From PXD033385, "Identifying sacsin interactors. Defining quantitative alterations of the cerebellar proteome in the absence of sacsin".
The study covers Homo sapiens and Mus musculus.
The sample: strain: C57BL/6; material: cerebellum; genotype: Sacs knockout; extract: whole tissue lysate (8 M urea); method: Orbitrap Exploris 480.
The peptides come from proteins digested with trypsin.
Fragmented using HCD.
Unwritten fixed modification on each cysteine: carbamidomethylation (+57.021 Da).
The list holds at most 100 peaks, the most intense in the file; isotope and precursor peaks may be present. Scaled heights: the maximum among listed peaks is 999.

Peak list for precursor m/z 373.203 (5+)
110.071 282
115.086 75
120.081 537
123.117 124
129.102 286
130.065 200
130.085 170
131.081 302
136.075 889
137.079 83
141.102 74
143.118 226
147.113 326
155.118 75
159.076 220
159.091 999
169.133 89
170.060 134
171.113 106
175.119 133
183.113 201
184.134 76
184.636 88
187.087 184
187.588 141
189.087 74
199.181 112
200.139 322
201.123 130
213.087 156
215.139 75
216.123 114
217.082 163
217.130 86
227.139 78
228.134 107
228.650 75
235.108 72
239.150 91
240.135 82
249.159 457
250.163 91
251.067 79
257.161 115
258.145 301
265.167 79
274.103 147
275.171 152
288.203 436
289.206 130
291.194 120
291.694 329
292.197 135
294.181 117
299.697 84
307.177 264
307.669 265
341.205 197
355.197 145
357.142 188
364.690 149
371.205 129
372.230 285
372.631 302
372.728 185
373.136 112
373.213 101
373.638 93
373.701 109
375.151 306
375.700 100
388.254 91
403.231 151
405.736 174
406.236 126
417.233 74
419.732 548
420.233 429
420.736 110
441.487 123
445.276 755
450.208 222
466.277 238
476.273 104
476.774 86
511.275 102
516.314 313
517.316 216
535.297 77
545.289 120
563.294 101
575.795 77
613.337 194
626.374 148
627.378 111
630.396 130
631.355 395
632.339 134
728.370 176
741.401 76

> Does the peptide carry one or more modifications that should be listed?
The answer is no.

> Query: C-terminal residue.
K, lysine.

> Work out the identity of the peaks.
136.075 (imm(Y)), 120.081 (b2-NH3++), 147.113 (y1), 129.102 (y1-H2O), 110.071 (imm(H)), 307.177 (y4++), 466.277 (y3), 613.337 (b5), 728.370 (y5), 130.085 (y1-NH3), 364.690 (y5++), 371.205 (b3), 511.275 (b9++), 375.700 (b6++), 239.150 (b2-NH3), 137.079 (imm(Y) M+1), 417.233 (y10+++)

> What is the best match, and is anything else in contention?
VRDIEHLTGLDFYRK
Match confidence: very high